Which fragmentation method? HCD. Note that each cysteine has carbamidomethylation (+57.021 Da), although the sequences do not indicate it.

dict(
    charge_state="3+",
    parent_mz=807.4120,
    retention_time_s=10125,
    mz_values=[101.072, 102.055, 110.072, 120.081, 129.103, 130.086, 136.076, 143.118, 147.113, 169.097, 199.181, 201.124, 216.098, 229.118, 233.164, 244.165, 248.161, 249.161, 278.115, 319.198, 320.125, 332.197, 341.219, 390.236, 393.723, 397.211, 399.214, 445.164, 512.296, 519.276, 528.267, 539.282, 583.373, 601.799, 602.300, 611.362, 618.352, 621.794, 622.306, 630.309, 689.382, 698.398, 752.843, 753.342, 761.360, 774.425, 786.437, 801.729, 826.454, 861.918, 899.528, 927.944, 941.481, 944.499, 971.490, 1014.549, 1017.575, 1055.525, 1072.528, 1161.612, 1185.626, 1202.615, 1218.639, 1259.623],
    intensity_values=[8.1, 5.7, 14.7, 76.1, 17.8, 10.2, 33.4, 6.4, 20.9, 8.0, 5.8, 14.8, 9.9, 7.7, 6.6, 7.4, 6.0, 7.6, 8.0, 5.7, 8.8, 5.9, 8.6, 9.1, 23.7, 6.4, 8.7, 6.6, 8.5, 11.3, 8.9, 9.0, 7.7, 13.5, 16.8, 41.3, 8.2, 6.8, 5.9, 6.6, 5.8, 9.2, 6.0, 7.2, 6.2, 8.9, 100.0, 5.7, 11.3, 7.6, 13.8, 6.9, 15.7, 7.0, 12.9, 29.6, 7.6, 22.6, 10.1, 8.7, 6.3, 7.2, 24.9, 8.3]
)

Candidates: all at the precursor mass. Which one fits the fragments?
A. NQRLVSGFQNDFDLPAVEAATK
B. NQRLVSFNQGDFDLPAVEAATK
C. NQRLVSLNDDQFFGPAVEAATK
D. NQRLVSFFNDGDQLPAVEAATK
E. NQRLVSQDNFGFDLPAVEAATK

(E)
Match counts for b and y ions: 20 for A, 20 for B, 14 for C, 16 for D and 26 for E.

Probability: 99%
Marked peaks: imm(Q) 101.072 | imm(E) 102.055 | imm(F) 120.081 | y1-H2O 129.103 | y1-NH3 130.086 | y1 147.113 | PA internal 169.097 | DL-CO internal 201.124 | SQ internal 216.098 | DL internal 229.118 | y2 248.161 | y3 319.198 | GFD internal 320.125 | y4 390.236 | y8(2+) 393.723 | DLPA internal 397.211 | b3 399.214 | b4 512.296 | y5 519.276 | b9(2+) 528.267 | PAVEAA internal 539.282 | b10(2+) 601.799 | b10(2+) M+1 602.300 | b5 611.362 | y6 618.352 | b11-NH3(2+) 621.794 | b11(2+) 630.309 | y7 689.382 | b6 698.398 | b13-NH3(2+) 752.843 | b13-NH3(2+) M+1 753.342 | b13(2+) 761.360 | y8 786.437 | precursor-NH3(3+) 801.729 | b7 826.454 | y16(2+) 861.918 | y9 899.528 | b8 941.481 | y10 1014.549 | b9 1055.525 | y11 1161.612 | y12 1218.639 | b11 1259.623